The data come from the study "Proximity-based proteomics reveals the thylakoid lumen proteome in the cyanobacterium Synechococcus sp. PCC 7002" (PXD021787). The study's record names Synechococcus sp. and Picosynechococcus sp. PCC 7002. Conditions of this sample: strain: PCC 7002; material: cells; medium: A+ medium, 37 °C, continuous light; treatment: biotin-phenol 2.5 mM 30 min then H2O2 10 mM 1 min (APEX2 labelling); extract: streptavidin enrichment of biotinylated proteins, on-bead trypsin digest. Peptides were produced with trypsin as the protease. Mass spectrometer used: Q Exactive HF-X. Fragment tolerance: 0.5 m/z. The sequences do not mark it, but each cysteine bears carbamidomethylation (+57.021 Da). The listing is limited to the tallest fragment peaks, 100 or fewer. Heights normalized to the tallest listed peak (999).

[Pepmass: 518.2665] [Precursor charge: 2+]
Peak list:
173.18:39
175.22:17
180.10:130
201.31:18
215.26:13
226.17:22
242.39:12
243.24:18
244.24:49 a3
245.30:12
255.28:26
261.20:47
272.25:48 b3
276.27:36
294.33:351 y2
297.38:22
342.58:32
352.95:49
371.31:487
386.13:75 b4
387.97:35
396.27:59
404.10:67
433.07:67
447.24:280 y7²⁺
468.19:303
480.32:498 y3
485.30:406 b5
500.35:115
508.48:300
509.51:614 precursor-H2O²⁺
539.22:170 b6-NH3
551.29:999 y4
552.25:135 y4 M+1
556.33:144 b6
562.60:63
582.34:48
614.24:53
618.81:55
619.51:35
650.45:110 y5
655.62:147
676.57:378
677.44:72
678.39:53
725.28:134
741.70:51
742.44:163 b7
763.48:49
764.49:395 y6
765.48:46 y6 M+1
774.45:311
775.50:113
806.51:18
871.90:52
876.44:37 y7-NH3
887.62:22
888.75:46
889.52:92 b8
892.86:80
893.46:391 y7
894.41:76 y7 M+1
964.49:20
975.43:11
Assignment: AAENVAWFK
Probability correct: 0.99
Lower-ranked matches: none
PTMs: none | Calculated monoisotopic mass: 1034.5185 Da | Error: -0.1 ppm | Intensity explained: 58% | Cleavages seen: 7 of 8